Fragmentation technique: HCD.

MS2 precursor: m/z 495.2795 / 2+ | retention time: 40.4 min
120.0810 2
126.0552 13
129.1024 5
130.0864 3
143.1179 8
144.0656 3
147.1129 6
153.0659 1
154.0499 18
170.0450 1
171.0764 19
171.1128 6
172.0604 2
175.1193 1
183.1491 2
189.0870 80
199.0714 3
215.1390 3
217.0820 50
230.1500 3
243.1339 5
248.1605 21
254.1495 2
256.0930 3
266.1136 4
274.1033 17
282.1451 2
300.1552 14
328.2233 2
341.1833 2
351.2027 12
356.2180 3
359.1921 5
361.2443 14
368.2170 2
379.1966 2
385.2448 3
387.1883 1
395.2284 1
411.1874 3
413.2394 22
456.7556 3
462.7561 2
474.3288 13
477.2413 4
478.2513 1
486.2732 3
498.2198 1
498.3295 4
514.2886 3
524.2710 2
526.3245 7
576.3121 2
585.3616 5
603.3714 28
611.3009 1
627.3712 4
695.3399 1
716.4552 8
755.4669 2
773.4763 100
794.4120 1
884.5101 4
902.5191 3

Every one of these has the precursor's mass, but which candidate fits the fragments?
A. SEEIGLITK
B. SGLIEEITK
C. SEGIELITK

C: SEGIELITK.

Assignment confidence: high
Marked peaks:
129.10 y1-H2O
130.09 y1-NH3
143.12 int. GI-CO
147.11 y1
171.11 int. GI
189.09 a2
199.07 b2-H2O
215.14 int. IT
217.08 b2
230.15 y2-H2O
243.13 int. IE
248.16 y2
256.09 b3-H2O
274.10 b3
282.15 int. EGI-H2O
300.16 int. EGI
328.22 int. LIT
356.22 int. IEL
359.19 a4
361.24 y3
387.19 b4
413.24 int. GIEL
474.33 y4
486.27 prec-H2O++
498.22 b5-H2O
585.36 y5-H2O
603.37 y5
611.30 b6-H2O
716.46 y6
755.47 y7-H2O
773.48 y7
884.51 y8-H2O
902.52 y8